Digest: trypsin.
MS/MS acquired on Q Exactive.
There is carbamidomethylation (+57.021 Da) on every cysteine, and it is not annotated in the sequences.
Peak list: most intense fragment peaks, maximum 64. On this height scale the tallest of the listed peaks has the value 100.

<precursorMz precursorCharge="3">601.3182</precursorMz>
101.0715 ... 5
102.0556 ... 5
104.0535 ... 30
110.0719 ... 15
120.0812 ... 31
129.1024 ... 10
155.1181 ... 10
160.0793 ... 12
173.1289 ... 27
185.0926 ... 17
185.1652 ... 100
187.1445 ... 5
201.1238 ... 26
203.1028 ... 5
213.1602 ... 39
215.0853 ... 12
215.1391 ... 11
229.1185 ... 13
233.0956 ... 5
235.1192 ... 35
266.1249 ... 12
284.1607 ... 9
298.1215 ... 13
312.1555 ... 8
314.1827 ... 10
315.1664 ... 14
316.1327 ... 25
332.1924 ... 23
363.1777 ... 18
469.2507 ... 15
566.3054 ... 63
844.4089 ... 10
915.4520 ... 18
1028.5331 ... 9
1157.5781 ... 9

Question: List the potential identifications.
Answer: LVMTTVELAMFPHQGK
Certainty: very strong
Close rivals: none found

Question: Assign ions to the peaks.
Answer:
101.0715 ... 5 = Q immonium
102.0556 ... 5 = E immonium
104.0535 ... 30 = M immonium
110.0719 ... 15 = H immonium
120.0812 ... 31 = F immonium
129.1024 ... 10 = y(1)-H2O
155.1181 ... 10 = none
160.0793 ... 12 = none
173.1289 ... 27 = int(TV-CO)
185.0926 ... 17 = int(TT-H2O)
185.1652 ... 100 = a(2)
187.1445 ... 5 = none
201.1238 ... 26 = int(TV)
203.1028 ... 5 = int(TT)
213.1602 ... 39 = b(2)
215.0853 ... 12 = int(MT-H2O)
215.1391 ... 11 = none
229.1185 ... 13 = int(VE)
233.0956 ... 5 = int(MT)
235.1192 ... 35 = int(PH)
266.1249 ... 12 = int(HQ)
284.1607 ... 9 = none
298.1215 ... 13 = none
312.1555 ... 8 = none
314.1827 ... 10 = y(3)-H2O
315.1664 ... 14 = y(3)-NH3
316.1327 ... 25 = none
332.1924 ... 23 = y(3)
363.1777 ... 18 = int(PHQ)
469.2507 ... 15 = y(4)
566.3054 ... 63 = y(5)
844.4089 ... 10 = y(7)
915.4520 ... 18 = y(8)
1028.5331 ... 9 = y(9)
1157.5781 ... 9 = y(10)

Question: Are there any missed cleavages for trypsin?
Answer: Missed cleavages: none.

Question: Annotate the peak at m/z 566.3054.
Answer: m/z 566.3054 is assigned as y(5), that is, the last 5 residues (PHQGK), charge 1+.

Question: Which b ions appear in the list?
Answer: b2.